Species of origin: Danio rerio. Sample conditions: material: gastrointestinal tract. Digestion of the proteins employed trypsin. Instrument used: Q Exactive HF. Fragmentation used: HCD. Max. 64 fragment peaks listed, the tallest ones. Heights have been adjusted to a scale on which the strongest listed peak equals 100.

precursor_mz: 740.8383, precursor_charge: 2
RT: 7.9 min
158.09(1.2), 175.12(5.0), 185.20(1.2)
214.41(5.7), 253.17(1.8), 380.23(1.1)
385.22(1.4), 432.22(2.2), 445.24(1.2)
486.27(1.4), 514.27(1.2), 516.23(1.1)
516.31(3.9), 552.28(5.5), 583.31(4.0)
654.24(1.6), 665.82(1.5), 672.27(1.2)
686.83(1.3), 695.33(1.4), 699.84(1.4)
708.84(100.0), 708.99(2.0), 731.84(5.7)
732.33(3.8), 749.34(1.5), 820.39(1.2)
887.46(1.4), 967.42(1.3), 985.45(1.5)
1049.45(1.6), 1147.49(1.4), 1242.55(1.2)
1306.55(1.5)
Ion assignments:
ion	m/z
y1	175.12
y3	432.22
y6	749.34
y7	820.39
y8	967.42
b3	385.22
b4	514.27
b6	732.33
b9	1049.45
b11	1306.55
y1-NH3	158.09
y10-CH4SO	1147.49
b2-NH3	253.17
b9-CH4SO	985.45
b9-H2O++	516.23
precursor-CH4SO++	708.84
precursor-H2O++	731.84
Candidates, best first:
- IRDEM(ox)ASTEQER, probability 0.99
Modified residues: oxidation on M5
Error: -0.2 ppm
Cleavages seen: 6 of 11
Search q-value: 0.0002
Precursor neutral mass: 1479.662 Da
Order not shown by the fragments: I1-D3, S7-E9, Q10-E11